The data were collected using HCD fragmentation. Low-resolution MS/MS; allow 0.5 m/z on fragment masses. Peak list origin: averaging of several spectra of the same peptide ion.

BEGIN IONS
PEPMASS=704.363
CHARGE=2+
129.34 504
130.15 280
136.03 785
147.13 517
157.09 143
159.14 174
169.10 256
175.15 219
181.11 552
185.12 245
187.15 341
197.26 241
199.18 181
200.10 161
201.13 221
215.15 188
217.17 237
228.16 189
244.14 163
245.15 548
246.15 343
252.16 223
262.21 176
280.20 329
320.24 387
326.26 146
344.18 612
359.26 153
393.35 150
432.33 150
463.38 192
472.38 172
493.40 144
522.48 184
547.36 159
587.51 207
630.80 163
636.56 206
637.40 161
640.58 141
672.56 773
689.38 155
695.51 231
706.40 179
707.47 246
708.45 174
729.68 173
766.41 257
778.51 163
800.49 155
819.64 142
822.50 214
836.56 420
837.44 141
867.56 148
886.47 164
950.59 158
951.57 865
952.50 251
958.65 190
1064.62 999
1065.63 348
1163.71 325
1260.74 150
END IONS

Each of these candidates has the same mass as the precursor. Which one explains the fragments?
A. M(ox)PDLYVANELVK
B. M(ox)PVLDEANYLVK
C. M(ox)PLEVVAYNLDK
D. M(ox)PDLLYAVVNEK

M(ox)PVLDEANYLVK (B).

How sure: 99%
Labelled peaks: y9 = 1064.62, y8 = 951.57, Imm-Y = 136.03, b3 = 344.18, b2 = 245.15, y1 = 147.13, y7 = 836.56, y9 M+1 = 1065.63, y10 = 1163.71, y8 M+1 = 952.50, y6 = 707.47, a2 = 217.17, precursor-H2O(2+) = 695.51, y5 = 636.56, y2-H2O or b2-NH3 = 228.16, y4 = 522.48, b8 = 886.47, y11(2+) = 630.80, y3 = 359.26, y11 = 1260.74, b3-H2O = 326.26, y7 M+1 = 837.44